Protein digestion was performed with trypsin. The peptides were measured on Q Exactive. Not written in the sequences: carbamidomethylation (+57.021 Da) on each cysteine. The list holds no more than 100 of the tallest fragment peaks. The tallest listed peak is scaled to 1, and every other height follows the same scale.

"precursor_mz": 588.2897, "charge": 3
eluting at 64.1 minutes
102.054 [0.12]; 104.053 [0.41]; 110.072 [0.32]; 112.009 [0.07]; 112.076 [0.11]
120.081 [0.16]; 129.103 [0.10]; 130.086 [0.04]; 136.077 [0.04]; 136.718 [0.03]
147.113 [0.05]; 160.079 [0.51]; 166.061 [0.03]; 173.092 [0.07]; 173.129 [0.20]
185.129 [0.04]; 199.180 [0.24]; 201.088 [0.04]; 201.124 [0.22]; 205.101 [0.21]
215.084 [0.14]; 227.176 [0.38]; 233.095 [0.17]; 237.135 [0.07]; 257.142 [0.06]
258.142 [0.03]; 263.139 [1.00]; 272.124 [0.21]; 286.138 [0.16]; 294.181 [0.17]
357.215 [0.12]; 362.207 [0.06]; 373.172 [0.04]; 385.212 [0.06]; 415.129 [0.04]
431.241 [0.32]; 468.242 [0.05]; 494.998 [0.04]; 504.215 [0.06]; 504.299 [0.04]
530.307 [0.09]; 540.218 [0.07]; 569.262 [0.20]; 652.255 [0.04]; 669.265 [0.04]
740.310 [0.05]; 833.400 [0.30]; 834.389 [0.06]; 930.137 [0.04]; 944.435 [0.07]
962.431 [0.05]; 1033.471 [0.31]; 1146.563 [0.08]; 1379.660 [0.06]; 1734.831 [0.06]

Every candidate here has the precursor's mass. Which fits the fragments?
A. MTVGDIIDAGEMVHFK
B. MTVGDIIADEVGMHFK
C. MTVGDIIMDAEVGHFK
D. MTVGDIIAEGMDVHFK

Candidate D: MTVGDIIAEGMDVHFK.

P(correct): 0.99
Interpreted peaks: {"immonium E": 102.054, "immonium M": 104.053, "immonium H": 110.072, "immonium F": 120.081, "y1-H2O+": 129.103, "y1-NH3+": 130.086, "y1+": 147.113, "a2+": 205.101, "b2-H2O+": 215.084, "b2+": 233.095, "y4-NH3++": 257.142, "internal VGD": 272.124, "internal GDI": 286.138, "y2+": 294.181, "internal TVGD": 373.172, "y3+": 431.241, "b5+": 504.215, "y4+": 530.307, "y7+": 833.400, "y8-H2O+": 944.435, "y8+": 962.431, "y9+": 1033.471, "y10+": 1146.563}